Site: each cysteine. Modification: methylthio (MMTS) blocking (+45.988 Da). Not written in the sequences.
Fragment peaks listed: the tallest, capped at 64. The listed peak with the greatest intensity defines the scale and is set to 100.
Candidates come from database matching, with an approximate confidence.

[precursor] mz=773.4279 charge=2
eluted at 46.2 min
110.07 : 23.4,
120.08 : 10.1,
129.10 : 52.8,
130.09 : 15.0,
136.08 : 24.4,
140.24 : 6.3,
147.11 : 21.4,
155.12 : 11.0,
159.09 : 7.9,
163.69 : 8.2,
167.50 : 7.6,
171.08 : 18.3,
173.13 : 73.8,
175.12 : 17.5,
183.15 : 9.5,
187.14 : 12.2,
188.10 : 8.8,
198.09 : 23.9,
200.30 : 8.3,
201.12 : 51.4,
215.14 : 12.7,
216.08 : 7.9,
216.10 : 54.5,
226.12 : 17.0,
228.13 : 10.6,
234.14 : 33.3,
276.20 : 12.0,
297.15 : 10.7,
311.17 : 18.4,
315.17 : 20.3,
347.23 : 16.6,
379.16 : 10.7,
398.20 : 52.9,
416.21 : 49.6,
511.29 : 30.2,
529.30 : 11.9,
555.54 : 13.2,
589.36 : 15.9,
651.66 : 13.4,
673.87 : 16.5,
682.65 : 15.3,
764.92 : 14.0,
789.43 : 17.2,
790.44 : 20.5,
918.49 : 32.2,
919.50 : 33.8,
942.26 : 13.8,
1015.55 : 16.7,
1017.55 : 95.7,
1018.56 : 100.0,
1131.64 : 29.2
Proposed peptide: SLNTIVEEANKLSK (99%)
Formula: C66H116N18O24; Calculated mass: 1544.8410 Da; Precursor error: +0.2 ppm; Explained intensity: 67%; Cleavages seen: 8 of 13; Observed mass: 1544.841 Da; Order taken from the database: S1-L2, E7-K11
Annotation: 129.10 is y(1)-H2O | 130.09 is y(1)-NH3 | 147.11 is y(1) | 173.13 is a(2) | 187.14 is internal-TI-CO | 188.10 is internal-NT-CO | 198.09 is internal-NT-H2O | 201.12 is b(2) | 215.14 is internal-TI | 216.10 is internal-NT | 228.13 is internal-LN | 234.14 is y(2) | 297.15 is b(3)-H2O | 315.17 is b(3) | 347.23 is y(3) | 398.20 is b(4)-H2O | 416.21 is b(4) | 511.29 is b(5)-H2O | 529.30 is b(5) | 918.49 is y(8) | 919.50 is y(8) isotope | 1017.55 is y(9) | 1018.56 is y(9) isotope

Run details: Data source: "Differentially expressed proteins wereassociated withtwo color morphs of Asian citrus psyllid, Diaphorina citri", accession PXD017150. Species of origin: Diaphorina citri. The digest was prepared with trypsin. Data were collected on Q Exactive.